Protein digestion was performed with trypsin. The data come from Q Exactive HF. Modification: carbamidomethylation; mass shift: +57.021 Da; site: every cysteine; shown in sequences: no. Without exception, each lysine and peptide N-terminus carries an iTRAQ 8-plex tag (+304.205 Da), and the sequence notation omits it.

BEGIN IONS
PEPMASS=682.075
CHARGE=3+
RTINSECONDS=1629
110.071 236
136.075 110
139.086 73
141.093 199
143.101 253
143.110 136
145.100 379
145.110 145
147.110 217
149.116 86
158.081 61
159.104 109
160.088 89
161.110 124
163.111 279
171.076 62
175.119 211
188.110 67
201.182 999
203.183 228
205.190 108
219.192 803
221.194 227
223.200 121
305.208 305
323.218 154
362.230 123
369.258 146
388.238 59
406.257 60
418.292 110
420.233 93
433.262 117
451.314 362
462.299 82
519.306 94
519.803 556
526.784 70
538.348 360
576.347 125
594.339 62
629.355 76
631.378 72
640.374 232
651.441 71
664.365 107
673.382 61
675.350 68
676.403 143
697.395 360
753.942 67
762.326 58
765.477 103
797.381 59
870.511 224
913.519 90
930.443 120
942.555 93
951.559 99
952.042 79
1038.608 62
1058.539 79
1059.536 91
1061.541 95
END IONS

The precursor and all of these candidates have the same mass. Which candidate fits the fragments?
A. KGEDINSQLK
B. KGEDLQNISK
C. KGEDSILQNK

Final answer: B, KGEDLQNISK. Matches among the b and y ions: 6 for A, 12 for B and 6 for C.

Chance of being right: 0.99
Assigned peaks:
b4 2+: 519.80
y1: 451.31
b7 2+: 697.40
y2: 538.35
b6 2+: 640.37
b1 2+: 369.26
prec-NH3 3+: 676.40
b5 2+: 576.35
y4: 765.48
b3 2+: 462.30
b6-H2O 2+: 631.38
y3: 651.44
b8 2+: 753.94
b4: 1038.61